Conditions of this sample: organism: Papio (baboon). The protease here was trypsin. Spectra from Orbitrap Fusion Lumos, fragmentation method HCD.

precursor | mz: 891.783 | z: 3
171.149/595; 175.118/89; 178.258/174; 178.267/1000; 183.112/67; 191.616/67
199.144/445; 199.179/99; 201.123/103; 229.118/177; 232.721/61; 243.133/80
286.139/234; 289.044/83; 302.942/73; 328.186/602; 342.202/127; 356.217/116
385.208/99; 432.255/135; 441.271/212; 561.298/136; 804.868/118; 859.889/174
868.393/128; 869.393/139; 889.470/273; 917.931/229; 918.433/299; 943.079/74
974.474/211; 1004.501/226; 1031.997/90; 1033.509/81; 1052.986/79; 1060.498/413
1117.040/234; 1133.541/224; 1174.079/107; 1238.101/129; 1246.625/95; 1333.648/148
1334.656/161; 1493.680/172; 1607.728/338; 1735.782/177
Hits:
1) VVELLGDIVQNC[+57.0215]SLEDSQIEKER 99%
Matched intensity: 75% | Bonds covered: 17 of 22 | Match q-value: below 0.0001 | Protein match: Cytochrome b-c1 complex subunit 1, mitochondrial (UQCRC1, A0A2I3NGA8) | Location: 143-165 | Neutral mass: 2672.327 Da | Order not shown by the fragments: G6-D7, S17-I19, K21-E22
Peaks accounted for:
175.118	y1
432.255	y3
561.298	y4
889.470	y7
1004.501	y8
1133.541	y9
1246.625	y10
1333.648	y11
1493.680	y12
1607.728	y13
1735.782	y14
868.393	y14++
917.931	y15++
974.474	y16++
1060.498	y18++
1117.040	y19++
1238.101	y21++
199.144	b2
328.186	b3
441.271	b4
859.889	y14-NH3++
171.149	a2
183.112	SL-H2O internal
201.123	SL internal
229.118	VE internal
243.133	EL internal
286.139	LGD internal
342.202	VEL internal
356.217	ELL internal
385.208	GDIV internal
918.433	y15++ M+1
1334.656	y11 M+1